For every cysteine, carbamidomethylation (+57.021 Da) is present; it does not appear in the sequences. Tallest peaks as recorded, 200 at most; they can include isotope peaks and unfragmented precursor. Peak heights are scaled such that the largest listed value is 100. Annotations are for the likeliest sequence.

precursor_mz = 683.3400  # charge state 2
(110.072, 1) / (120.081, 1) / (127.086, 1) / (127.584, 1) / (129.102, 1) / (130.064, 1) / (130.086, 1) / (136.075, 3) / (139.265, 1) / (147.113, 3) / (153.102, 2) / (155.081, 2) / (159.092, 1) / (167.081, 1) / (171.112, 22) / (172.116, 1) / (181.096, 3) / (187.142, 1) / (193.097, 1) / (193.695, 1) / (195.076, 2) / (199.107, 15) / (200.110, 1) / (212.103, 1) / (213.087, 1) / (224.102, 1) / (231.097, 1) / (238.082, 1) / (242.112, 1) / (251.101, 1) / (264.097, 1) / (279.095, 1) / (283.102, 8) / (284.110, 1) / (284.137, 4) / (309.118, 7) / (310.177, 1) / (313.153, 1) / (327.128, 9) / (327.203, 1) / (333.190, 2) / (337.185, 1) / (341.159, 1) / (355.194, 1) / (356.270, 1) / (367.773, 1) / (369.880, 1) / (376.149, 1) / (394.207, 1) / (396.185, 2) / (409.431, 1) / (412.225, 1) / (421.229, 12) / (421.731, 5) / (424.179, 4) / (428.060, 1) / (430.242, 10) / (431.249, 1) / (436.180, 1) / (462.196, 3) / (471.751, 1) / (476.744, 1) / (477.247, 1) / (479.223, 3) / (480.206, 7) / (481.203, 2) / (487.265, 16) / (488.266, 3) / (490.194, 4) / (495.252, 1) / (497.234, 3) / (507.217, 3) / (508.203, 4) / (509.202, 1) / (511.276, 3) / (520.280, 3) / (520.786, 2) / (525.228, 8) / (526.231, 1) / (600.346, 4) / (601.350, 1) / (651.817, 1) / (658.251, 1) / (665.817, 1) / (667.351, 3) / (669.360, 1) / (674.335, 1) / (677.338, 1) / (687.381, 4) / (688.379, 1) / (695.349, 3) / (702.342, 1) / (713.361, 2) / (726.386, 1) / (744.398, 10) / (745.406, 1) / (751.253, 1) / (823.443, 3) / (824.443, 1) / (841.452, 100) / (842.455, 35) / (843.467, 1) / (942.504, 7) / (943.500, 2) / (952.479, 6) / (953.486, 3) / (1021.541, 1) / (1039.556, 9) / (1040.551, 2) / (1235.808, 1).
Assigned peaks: y1 +K at 147.113 | y2 +W at 333.190 | y3 +P at 430.242 | y4 +G at 487.265 | y5 +L at 600.346 | y6 +S at 687.381 | y7 +G at 744.398 | y8 +P at 841.452 | y8 2+ at 421.229 | y9 +T at 942.504 | y9 2+ at 471.751 | y10 +P at 1039.556 | y10 2+ at 520.280 | b2 +(-17.03)-QT at 213.087 | b3 +N at 327.128 | b4 +P at 424.179 | b5 +T at 525.228 | y1-H2O at 129.102 | y1-NH3 at 130.086 | y6-H2O at 669.360 | y7-H2O at 726.386 | y8-H2O at 823.443 | y8-H2O 2+ at 412.225 | y10-H2O at 1021.541 | y10-H2O 2+ at 511.276 | b2-H2O at 195.076 | b3-H2O at 309.118 | b5-H2O at 507.217 | b5-NH3 at 508.203 | a4 at 396.185 | a5 at 497.234 | parent-H2O 2+ at 674.335 | PG-CO internal at 127.086 | PG internal at 155.081 | LG internal at 171.112 | PT-H2O internal at 181.096 | PT internal at 199.107 | NP internal at 212.103 | PGS-H2O internal at 224.102 | PGS internal at 242.112 | PW internal at 284.137 | GPW internal at 341.159 | PGSL internal at 355.194 | imm(W) at 159.092 | LG internal isotope at 172.116 | PT internal isotope at 200.110 | y8 2+ isotope at 421.731 | y3 isotope at 431.249 | y4 isotope at 488.266 | b5-NH3 isotope at 509.202 | y10 2+ isotope at 520.786 | b5 isotope at 526.231 | y5 isotope at 601.350 | y6 isotope at 688.379 | y7 isotope at 745.406 | y8-H2O isotope at 824.443 | y8 isotope at 842.455 | y9 isotope at 943.500 | y10 isotope at 1040.551
Leading candidate: (-17.03)-QTNPTPGSLGPWK
Est. probability: 99%
Not ruled out: nothing close
Molecular formula: C62H92N16O19
Mass error: -5.1 ppm
Intensity explained: 83%
Source protein: Beta-crystallin A3 (CRYBA1, P05813)
Position in protein: 20-32
Protein's organism: Homo sapiens

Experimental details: The sample analysed here came from Homo sapiens. Frag. method: HCD.